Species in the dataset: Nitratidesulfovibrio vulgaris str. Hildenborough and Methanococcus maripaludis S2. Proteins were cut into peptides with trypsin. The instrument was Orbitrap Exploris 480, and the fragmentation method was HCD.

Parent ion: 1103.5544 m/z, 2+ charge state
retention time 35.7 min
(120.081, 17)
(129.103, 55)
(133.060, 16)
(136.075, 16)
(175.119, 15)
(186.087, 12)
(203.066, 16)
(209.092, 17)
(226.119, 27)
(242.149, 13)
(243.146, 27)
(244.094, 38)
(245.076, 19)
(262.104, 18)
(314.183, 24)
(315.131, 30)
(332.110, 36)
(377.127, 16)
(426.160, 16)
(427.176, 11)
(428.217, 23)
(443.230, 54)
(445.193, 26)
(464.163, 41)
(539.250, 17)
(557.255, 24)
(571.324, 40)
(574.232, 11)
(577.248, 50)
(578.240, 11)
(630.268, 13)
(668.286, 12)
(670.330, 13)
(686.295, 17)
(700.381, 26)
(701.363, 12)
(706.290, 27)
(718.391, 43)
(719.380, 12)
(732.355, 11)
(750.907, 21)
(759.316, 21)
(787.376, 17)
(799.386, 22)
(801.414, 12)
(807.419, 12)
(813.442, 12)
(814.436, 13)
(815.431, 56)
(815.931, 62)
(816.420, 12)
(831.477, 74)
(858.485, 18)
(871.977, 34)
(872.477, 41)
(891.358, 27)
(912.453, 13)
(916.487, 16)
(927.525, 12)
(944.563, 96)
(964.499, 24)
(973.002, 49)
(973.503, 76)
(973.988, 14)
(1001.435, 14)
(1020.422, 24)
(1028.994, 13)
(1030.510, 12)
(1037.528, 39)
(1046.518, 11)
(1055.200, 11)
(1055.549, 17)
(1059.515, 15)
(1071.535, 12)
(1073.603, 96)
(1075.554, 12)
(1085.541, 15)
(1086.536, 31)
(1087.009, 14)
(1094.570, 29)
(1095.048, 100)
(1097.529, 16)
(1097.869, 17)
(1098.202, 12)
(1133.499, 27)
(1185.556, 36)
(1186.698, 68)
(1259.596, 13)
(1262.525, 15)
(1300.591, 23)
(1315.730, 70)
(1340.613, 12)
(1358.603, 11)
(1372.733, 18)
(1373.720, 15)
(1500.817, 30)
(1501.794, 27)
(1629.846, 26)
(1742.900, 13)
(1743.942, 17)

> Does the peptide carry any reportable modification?
No reportable modification.

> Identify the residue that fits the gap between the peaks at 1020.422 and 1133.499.
The spacing of 113.077 matches leucine or isoleucine (L/I), whose residue mass is 113.084.

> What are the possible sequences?
NKAEKFLLELEGQELSDEN
Match probability: 99%

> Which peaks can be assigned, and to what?
1095.048 -> precursor-NH3 2+, 1073.603 -> b9, 944.563 -> b8, 973.503 -> b17 2+ isotope, 831.477 -> b7, 1315.730 -> b11, 1186.698 -> b10, 815.931 -> b14 2+ isotope, 815.431 -> b14 2+, 443.230 -> b4, 577.248 -> y5, 973.002 -> b17 2+, 718.391 -> b6, 464.163 -> y4, 872.477 -> b15 2+ isotope, 571.324 -> b5, 1037.528 -> b18 2+, 244.094 -> y2-H2O, 332.110 -> internal-SDE, 871.977 -> b15 2+, 1500.817 -> b13, 315.131 -> internal-EGQ, 706.290 -> y6, 1133.499 -> y10, 226.119 -> b2-NH3, 243.146 -> b2, 891.358 -> y8, 445.193 -> internal-ELSD, 1629.846 -> b14, 700.381 -> b6-H2O, 964.499 -> b17-NH3 2+, 1020.422 -> y9, 314.183 -> b3, 428.217 -> internal-LEGQ, 750.907 -> b13 2+, 245.076 -> y2-NH3, 262.104 -> y2, 1372.733 -> b12, 120.081 -> F immonium, 377.127 -> y3, 203.066 -> internal-SD, 133.060 -> y1, 1262.525 -> y11, 1028.994 -> b18-NH3 2+, 814.436 -> b7-NH3, 1742.900 -> b15, 927.525 -> b8-NH3, 701.363 -> b6-NH3, 186.087 -> internal-GQ, 1358.603 -> y12-NH3, 1046.518 -> y18 2+

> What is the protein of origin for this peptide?
DNA-directed RNA polymerase subunit Rpo3 (rpoD, Q6LXM8, Methanococcus maripaludis), residues 162 to 180.

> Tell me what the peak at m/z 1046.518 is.
m/z 1046.518 is due to y18 2+, that is, the last 18 residues (KAEKFLLELEGQELSDEN), charge 2+.

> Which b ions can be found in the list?
b2, b3, b4, b5, b6, b7, b8, b9, b10, b11, b12, b13, b14, b15, b17 and b18.

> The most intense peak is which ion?
m/z 1095.048 is precursor-NH3 2+: the whole peptide after loss of ammonia.